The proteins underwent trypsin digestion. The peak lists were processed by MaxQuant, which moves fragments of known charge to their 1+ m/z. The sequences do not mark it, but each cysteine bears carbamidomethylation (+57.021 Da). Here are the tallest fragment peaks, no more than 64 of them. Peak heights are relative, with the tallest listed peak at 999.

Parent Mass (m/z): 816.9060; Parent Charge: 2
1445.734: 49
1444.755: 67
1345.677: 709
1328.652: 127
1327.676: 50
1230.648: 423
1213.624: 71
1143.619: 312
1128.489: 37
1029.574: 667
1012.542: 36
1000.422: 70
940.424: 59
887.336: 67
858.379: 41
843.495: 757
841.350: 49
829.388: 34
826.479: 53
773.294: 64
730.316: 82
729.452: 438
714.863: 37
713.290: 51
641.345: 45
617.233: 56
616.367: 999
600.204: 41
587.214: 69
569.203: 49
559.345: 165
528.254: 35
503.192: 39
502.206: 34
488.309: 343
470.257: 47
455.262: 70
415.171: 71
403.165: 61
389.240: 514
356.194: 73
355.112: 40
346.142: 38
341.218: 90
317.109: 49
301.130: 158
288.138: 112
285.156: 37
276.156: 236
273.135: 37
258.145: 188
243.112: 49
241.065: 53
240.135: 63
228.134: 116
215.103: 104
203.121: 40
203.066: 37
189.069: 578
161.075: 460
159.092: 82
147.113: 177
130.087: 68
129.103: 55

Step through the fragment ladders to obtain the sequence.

The neutral mass of the precursor (m/z 816.9060, 2+) is 1631.797 Da.

The y series is read from the C-terminus and starts from water plus a proton (19.018):
y1 147.113: +128.095 = K
y2 276.156: +129.043 = E
y3 389.240: +113.084 = L/I
y4 488.309: +99.069 = V
y5 559.345: +71.036 = A
y6 616.367: +57.022 = G
y7 729.452: +113.085 = L/I
y8 843.495: +114.043 = N
y9 1029.574: +186.079 = W
y10 1143.619: +114.045 = N
y11 1230.648: +87.029 = S
y12 1345.677: +115.029 = D
y13 1444.755: +99.078 = V
From: last y ion; to: whole peptide (MH+); difference: 188.05 = a gap that may be G + M (this step gives no order)

b ladder as read from the N-terminus, with a proton (1.007) as the base:
b2 189.069: +188.062 = a gap that may be G + M, or S + T (this step gives no order)
b3 288.138: +99.069 = V
b4 403.165: +115.027 = D

From these steps alone: [188.062]VDSNWNLGAVLEK. I and L are not distinguished.

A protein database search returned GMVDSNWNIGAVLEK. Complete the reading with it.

188.062 = GM (calculated 188.062)
Total: 1631.798 Da calculated, 1631.797 Da from the precursor.

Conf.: 99%
What each peak is: 147.113 [y1], 276.156 [y2], 389.240 [y3], 488.309 [y4], 559.345 [y5], 616.367 [y6], 729.452 [y7], 843.495 [y8], 1029.574 [y9], 1143.619 [y10], 1230.648 [y11], 1345.677 [y12], 1444.755 [y13], 189.069 [b2], 288.138 [b3], 403.165 [b4], 129.103 [y1-H2O], 130.087 [y1-NH3], 258.145 [y2-H2O], 1012.542 [y9-NH3], 1213.624 [y11-NH3], 1327.676 [y12-H2O], 1328.652 [y12-NH3], 587.214 [b6-NH3], 773.294 [b7-NH3], 887.336 [b8-NH3], 1000.422 [b9-NH3], 1128.489 [b11-NH3], 161.075 [a2], 203.066 [internal-DS], 215.103 [internal-VD], 228.134 [internal-NI], 273.135 [internal-NW-CO], 285.156 [internal-NIG], 301.130 [internal-NW], 317.109 [internal-DSN], 341.218 [internal-IGAV], 346.142 [internal-MVD], 356.194 [internal-NIGA], 415.171 [internal-NWN], 502.206 [internal-SNWN], 503.192 [internal-DSNW], 528.254 [internal-NWNI], 159.092 [Imm-W]